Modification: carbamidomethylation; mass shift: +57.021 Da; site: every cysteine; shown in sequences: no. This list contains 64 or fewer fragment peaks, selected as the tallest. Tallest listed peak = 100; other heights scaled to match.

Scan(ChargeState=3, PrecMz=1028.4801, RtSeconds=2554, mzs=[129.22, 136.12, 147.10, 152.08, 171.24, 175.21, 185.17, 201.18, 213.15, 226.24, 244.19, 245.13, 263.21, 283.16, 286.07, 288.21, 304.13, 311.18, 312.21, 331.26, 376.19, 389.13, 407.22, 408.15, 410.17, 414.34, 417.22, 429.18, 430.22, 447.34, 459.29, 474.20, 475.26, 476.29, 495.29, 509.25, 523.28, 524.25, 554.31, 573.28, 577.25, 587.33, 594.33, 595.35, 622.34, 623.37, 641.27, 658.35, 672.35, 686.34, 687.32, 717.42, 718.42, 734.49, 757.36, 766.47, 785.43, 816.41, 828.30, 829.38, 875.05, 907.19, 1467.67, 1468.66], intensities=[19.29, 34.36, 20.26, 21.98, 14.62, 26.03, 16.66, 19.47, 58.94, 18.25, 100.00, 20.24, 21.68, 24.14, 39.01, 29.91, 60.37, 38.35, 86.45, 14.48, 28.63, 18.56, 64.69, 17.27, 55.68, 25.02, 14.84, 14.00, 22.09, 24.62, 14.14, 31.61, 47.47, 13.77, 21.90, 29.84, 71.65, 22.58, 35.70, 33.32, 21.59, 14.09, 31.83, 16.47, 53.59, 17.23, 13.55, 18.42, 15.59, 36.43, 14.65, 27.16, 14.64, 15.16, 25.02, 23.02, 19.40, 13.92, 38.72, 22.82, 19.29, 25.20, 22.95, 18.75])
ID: TSDISSGEYAIM(+15.99)PLAPM(+15.99)KESDAPNEELR (fairly confident)
Mods: oxidation on M12 and oxidation on M17 | Calculated mass: 3082.4111 Da | Share of listed intensity explained: 20% | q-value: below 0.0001 | Protein: Uncharacterized protein YcjY (ycjY, P76049) | Taxon: Escherichia coli | Neutral mass: 3082.418 Da | Order not fixed by the main ion series: T1-D3, I4-M12, P13-A15, P16-D21, P23-E26
Annotation: 136.12 is Imm-Y, 175.21 is y1, 286.07 is b3-H2O, 288.21 is y2, 304.13 is b3, 389.13 is b8²⁺ or a4, 417.22 is y3 or b4, 757.36 is y6, 766.47 is y13²⁺, 816.41 is b16-H2O²⁺, 828.30 is y7, 829.38 is y7 isotope, 907.19 is y16²⁺

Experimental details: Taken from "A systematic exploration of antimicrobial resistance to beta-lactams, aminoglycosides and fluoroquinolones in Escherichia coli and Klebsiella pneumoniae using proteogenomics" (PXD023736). The sample under study is from Escherichia coli. The digest was prepared with trypsin. Spectra were acquired by HCD fragmentation; the instrument was Orbitrap Fusion Lumos. Fragments were measured at unit resolution, so match them within 0.5 m/z.